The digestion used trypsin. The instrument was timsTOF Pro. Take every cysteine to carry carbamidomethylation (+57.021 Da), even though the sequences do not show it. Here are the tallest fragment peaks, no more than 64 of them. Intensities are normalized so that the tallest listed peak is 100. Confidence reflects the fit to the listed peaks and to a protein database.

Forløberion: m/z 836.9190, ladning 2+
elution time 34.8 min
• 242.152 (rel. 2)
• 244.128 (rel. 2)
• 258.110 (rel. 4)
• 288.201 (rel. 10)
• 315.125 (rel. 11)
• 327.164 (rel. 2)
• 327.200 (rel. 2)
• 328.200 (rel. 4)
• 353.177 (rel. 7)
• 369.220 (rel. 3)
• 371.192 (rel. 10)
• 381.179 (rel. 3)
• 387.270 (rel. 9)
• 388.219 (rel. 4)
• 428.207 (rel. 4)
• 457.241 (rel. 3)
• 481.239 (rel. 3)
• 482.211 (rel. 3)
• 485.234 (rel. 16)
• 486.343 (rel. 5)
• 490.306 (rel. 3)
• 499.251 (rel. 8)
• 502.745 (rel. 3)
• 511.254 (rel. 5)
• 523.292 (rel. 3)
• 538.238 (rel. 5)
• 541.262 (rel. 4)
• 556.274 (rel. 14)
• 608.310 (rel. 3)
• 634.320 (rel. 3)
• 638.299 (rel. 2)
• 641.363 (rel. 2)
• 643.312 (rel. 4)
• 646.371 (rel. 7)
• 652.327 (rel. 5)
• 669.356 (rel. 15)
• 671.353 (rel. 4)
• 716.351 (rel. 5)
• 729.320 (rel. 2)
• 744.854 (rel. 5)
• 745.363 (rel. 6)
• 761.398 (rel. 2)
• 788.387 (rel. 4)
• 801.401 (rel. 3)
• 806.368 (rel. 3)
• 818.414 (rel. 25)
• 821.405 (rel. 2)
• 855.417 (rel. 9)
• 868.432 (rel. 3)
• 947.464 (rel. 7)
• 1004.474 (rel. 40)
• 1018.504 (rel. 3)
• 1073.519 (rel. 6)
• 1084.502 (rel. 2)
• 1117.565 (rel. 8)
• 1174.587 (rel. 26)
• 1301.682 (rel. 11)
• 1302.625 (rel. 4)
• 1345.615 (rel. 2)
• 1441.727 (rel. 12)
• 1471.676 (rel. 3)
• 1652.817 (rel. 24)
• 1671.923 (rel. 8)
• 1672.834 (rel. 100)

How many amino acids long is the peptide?
It has 16 residues.

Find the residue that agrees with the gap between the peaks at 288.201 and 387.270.
The residue matching the gap of 99.069 is valine (V), residue mass 99.068.

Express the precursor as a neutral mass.
Computed: 1671.823 Da. Method: (m/z − 1.00728) × 2.

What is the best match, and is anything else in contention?
ALGEQGLGEGDCVVLR
ID confidence: confident, 99%

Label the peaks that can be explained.
242.152 → b3+
258.110 → int EQ
288.201 → y2+
353.177 → b4-H2O+
371.192 → b4+
387.270 → y3+
481.239 → b5-H2O+
486.343 → y4+
499.251 → b5+
502.745 → y9++
556.274 → b6+
641.363 → a7+
643.312 → y12-NH3++
646.371 → y5+
652.327 → b7-NH3+
669.356 → b7+
716.351 → y13++
744.854 → y14++
745.363 → y14++ 13C
761.398 → y6+
801.401 → y15++
818.414 → y7+
855.417 → b9+
947.464 → y8+
1004.474 → y9+
1117.565 → y10+
1174.587 → y11+
1302.625 → y12+
1471.676 → y14-NH3+
1672.834 → p+
Probable second peptide in the scan: QTPAVTGDLADADALGR [z=2] - b3+ 327.164, y8+ 788.387, y11+ 1073.519, y15+ 1441.727